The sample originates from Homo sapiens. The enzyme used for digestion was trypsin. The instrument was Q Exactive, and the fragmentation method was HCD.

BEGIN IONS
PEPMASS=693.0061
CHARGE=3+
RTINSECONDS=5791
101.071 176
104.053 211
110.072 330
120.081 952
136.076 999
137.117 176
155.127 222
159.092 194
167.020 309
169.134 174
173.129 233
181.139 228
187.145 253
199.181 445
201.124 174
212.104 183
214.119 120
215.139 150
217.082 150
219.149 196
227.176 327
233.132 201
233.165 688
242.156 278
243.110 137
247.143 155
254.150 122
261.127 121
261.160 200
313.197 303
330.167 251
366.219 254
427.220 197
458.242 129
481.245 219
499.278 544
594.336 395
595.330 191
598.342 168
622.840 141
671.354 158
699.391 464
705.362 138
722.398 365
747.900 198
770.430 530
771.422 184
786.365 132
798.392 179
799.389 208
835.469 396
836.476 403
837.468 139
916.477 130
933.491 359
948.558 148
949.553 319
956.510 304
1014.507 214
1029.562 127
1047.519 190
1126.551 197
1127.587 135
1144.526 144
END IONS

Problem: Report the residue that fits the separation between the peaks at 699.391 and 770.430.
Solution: The gap equals 71.039 and corresponds to alanine (A), which has a residue mass of 71.037.

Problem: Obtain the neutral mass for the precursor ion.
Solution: Neutral mass: 2075.996 Da; formula: (m/z − 1.00728) × 3.

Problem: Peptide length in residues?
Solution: It contains 18 residues.

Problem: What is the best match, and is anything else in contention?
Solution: LFTAHNNMTNYATVWASK(+8.01) [0.99]

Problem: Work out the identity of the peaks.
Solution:
* 104.053 = imm. M
* 110.072 = imm. H
* 120.081 = imm. F
* 136.076 = imm. Y
* 137.117 = y1-H2O
* 155.127 = y1
* 159.092 = imm. W
* 173.129 = internal TV-CO
* 201.124 = internal TV
* 233.165 = a2
* 242.156 = y2
* 261.160 = b2
* 313.197 = y3
* 458.242 = y8-H2O^2
* 499.278 = y4
* 598.342 = y5
* 699.391 = y6
* 770.430 = y7
* 798.392 = b7
* 916.477 = y8-NH3
* 933.491 = y8
* 1144.526 = b10